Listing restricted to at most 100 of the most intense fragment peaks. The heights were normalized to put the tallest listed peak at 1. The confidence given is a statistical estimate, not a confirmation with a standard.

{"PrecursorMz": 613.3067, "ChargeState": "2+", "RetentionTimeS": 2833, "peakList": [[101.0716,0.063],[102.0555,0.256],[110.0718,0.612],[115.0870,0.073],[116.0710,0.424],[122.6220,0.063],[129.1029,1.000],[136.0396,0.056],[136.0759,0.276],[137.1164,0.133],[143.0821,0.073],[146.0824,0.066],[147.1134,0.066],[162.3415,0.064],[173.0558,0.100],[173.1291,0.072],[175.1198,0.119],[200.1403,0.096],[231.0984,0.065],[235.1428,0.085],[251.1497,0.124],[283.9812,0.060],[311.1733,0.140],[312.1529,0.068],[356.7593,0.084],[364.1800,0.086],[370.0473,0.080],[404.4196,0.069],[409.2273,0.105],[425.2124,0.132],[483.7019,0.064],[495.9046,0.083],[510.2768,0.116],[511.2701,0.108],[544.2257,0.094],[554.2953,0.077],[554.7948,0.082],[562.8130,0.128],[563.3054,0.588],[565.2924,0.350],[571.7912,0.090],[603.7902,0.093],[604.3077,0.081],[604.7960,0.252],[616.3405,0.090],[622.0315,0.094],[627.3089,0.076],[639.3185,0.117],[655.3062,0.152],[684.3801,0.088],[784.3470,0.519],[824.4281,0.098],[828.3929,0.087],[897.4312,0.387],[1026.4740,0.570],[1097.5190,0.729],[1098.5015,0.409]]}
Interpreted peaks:
175.12	y1 +R
425.21	y3 +YS
655.31	y5 +TE
784.35	y6 +E
897.43	y7 +I
1026.47	y8 +E
1097.52	y9 +A
200.14	b2 +KA
311.17	b3-H2O
312.15	b3-NH3
604.31	precursor-H2O++
604.80	precursor-NH3++
102.06	imm. E
136.08	imm. Y
Sequence: KAEIETEYSR [firm, 99%]
Elemental formula: C52H84N14O20
Precursor error: +0.2 ppm
Intensity explained: 37%
Species: Homo sapiens

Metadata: The origin of the sample is Homo sapiens. Conditions of this sample: material: cultured cells; method: SILAC triplex (light, medium, heavy), Q Exactive HCD DDA; mixed cell types: embryonic stem cells, embryonic stem cell-derived MSC, bone marrow-derived MSC; extract: nuclear protein fraction; fraction: 3. Proteins were cut into peptides with trypsin. How were the ions fragmented? By HCD.